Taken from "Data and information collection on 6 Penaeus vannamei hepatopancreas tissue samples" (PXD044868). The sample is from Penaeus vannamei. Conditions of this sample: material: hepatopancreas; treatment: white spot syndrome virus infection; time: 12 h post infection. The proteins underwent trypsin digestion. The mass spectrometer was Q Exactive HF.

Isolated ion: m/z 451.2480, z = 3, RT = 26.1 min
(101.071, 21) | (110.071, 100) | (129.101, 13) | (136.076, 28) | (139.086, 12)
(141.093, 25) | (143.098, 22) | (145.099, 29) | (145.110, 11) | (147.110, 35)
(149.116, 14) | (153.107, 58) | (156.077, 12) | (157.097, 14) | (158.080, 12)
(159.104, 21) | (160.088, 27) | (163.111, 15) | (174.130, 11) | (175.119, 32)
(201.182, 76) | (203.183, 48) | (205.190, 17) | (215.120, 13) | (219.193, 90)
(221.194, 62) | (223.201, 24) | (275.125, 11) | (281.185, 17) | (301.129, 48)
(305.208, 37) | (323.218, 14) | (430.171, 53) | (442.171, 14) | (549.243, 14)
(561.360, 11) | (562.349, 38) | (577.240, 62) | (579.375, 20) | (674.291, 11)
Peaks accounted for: y2 579.375, b2 301.129, b3 430.171, b4 577.240, b5 674.291, y2-NH3 562.349, a4 549.243, Q immonium 101.071, H immonium 110.071, Y immonium 136.076
Interpretation: YHEFPVQK(itraq8) (prob. 98%)
Mods: an iTRAQ 8-plex tag on K8 | Molecular formula: C57[13C]7H94N15[15N]O16 | Precursor error: -1.3 ppm | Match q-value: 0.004 | Species: Penaeus vannamei